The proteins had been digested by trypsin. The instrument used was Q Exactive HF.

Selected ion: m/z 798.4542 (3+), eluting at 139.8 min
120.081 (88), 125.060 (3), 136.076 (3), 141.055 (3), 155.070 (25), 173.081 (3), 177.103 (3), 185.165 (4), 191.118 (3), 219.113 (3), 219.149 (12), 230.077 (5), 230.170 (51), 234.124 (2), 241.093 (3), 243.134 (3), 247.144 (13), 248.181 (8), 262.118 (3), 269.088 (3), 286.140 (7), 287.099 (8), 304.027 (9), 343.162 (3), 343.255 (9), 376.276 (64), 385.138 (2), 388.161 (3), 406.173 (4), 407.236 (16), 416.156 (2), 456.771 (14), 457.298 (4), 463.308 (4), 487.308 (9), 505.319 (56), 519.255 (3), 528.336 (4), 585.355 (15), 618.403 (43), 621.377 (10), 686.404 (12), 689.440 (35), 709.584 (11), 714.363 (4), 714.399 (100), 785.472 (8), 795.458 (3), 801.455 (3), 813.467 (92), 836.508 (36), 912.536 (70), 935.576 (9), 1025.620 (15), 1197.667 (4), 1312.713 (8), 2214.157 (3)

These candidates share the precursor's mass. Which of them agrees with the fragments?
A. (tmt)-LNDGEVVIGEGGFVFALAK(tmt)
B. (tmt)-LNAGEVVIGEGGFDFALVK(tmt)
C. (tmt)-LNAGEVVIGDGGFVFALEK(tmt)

Candidate C, (tmt)-LNAGEVVIGDGGFVFALEK(tmt). b and y ions matched to peaks: 4 for A, 9 for B and 15 for C.

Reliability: 99%
Ion assignments: 120.081 imm. F | 191.118 int FA-CO | 219.113 int FA | 219.149 int FV-CO | 230.077 int GDG | 230.170 tag ion | 243.134 int LE | 247.144 int FV | 262.118 int GGF | 286.140 int GEV | 287.099 int GDGG | 343.162 int IGDG | 343.255 b(1) | 376.276 y(1) | 457.298 b(2) | 487.308 y(2)-H2O | 505.319 y(2) | 528.336 b(3) | 585.355 b(4) | 618.403 y(3) | 686.404 a(5) | 689.440 y(4) | 714.399 b(5) | 785.472 a(6) | 795.458 b(6)-H2O | 813.467 b(6) | 836.508 y(5) | 912.536 b(7) | 935.576 y(6) | 1025.620 b(8) | 1197.667 b(10)